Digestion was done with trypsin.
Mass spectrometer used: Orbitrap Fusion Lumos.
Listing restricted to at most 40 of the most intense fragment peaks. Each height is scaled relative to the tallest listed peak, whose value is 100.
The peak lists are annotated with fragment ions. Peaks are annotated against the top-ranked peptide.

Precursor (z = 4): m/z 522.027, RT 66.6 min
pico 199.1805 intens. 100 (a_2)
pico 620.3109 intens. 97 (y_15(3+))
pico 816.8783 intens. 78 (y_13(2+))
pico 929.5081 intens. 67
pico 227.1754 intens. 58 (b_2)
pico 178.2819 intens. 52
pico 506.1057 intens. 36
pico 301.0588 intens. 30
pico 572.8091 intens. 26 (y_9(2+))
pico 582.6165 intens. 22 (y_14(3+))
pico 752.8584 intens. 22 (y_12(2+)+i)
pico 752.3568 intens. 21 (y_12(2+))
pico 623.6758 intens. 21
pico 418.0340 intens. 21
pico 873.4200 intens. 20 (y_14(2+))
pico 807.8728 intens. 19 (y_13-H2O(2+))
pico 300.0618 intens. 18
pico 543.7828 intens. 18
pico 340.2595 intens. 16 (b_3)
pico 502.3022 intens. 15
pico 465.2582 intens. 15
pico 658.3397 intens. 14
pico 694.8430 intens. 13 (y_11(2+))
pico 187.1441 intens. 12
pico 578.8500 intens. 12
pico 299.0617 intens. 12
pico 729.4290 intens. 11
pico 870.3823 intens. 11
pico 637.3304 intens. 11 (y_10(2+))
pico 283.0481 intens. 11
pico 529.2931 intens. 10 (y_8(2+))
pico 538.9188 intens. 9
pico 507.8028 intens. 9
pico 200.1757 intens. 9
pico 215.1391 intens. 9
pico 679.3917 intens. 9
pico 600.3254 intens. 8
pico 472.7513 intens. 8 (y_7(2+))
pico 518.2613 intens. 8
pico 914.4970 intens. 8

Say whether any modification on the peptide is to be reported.
No, none.

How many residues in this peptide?
A total of 17 residues.

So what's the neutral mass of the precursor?
2084.079 Da = 4 × (m/z − 1.00728).

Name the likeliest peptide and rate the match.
{"LLLIEDDESLFHEIKDR": 0.99}

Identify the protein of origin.
Sensory transduction protein BceR (bceR, O34951), residues 4 to 20.